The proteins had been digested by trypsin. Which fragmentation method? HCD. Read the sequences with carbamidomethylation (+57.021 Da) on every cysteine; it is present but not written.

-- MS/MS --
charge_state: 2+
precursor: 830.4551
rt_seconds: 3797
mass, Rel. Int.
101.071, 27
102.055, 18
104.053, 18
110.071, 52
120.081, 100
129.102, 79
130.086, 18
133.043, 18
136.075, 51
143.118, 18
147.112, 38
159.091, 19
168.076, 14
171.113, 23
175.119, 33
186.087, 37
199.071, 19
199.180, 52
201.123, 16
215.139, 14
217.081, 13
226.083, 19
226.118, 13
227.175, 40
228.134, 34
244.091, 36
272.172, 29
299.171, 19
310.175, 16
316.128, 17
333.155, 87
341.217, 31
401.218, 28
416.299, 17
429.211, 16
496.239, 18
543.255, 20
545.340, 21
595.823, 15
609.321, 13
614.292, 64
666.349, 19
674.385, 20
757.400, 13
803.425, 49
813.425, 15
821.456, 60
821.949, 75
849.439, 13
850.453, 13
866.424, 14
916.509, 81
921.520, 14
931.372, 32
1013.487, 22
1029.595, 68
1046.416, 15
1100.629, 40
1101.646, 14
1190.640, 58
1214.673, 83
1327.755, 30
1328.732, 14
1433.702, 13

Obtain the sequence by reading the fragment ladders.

For the precursor at m/z 830.4551 in charge state 2+, the neutral mass is 1658.896 Da.

y series, read from the C-terminus, beginning at water plus a proton (19.018):
y1 147.112: +128.094 = K
y3 416.299: +269.187 = a gap that fits L/I + R (order open)
y4 545.340: +129.041 = E
y5 674.385: +129.045 = E
y6 803.425: +129.040 = E
y7 916.509: +113.084 = L/I
y8 1029.595: +113.086 = L/I
y9 1100.629: +71.034 = A
y10 1214.673: +114.044 = N
y11 1327.755: +113.082 = L/I
Mass difference, last y ion to MH+: 332.15 = a gap, not read here

From a start of one proton (1.007), the b ions read from the N-terminal end:
b2 186.087: +185.080 = a gap that fits A + N, or G + Q (order open)
b3 333.155: +147.068 = F

From these steps alone: {185.080}FLNALLEEE{269.187}K. Leu and Ile weigh the same, so both are written L.

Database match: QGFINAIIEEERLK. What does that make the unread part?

- QG: calculated 185.080, observed 185.080
- RL: calculated 269.185, observed 269.187
Whole peptide: calculated 1658.899 Da, measured 1658.896.

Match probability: 0.99
Peaks accounted for:
m/z 101.071: a1
m/z 102.055: imm. E
m/z 120.081: imm. F
m/z 129.102: y1-H2O
m/z 130.086: y1-NH3
m/z 147.112: y1
m/z 168.076: b2-H2O
m/z 186.087: b2
m/z 199.180: internal II-CO
m/z 227.175: internal II
m/z 228.134: internal IN
m/z 299.171: internal INA
m/z 316.128: b3-NH3
m/z 333.155: b3
m/z 416.299: y3
m/z 429.211: b4-NH3
m/z 543.255: b5-NH3
m/z 545.340: y4
m/z 614.292: b6-NH3
m/z 674.385: y5
m/z 757.400: b13^2+
m/z 803.425: y6
m/z 821.456: p-H2O^2+
m/z 821.949: p-NH3^2+
m/z 916.509: y7
m/z 1029.595: y8
m/z 1100.629: y9
m/z 1214.673: y10
m/z 1327.755: y11